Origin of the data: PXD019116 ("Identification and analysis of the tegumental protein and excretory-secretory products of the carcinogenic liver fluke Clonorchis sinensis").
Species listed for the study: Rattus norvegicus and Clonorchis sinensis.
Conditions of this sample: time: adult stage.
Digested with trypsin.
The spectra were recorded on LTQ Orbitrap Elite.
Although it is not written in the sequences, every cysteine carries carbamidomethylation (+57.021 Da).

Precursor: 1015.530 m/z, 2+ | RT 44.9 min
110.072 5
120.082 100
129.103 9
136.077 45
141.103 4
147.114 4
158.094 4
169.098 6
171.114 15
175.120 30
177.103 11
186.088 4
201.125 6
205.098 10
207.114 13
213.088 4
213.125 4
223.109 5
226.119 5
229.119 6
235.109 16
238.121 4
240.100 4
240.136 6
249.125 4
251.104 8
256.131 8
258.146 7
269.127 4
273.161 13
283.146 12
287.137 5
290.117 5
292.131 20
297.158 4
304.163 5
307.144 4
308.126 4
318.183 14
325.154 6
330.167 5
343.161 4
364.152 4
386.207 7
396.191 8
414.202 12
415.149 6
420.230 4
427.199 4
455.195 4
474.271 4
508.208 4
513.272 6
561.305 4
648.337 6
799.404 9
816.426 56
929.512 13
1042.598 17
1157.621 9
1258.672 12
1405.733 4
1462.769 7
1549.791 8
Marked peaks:
175.120 → y1
304.163 → y2
474.271 → y4
561.305 → y5
648.337 → y6
816.426 → y8
929.512 → y9
1042.598 → y10
1157.621 → y11
1258.672 → y12
1405.733 → y13
1462.769 → y14
1549.791 → y15
171.114 → b2
318.183 → b3
158.094 → y1-17
287.137 → y2-17
386.207 → y3-17
799.404 → y8-17
141.103 → internal-PA-28
169.098 → internal-PA
177.103 → internal-GF-28
201.125 → internal-DL-28
205.098 → internal-GF
223.109 → internal-YS-28
229.119 → internal-DL
238.121 → internal-PAS-18
240.136 → internal-SAV-18
249.125 → internal-FT
251.104 → internal-YS
256.131 → internal-PAS
258.146 → internal-SAV
290.117 → internal-YSG-18
292.131 → internal-SGF
308.126 → internal-YSG
330.167 → internal-TDL
343.161 → internal-PASS
364.152 → internal-FTD
414.202 → internal-PASSA
455.195 → internal-GFYS
513.272 → internal-PASSAV
120.082 → F immonium
136.077 → Y immonium
Proposed sequence: IGFYSGFTDLLPASSAVER - high
Molecular formula: C93H140N22O29
Monoisotopic mass: 2029.0157 Da
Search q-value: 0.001
Organism: Clonorchis sinensis
Neutral mass: 2029.045 Da
Stretches of unproven order: I1-G2, P12-A13, A16-V17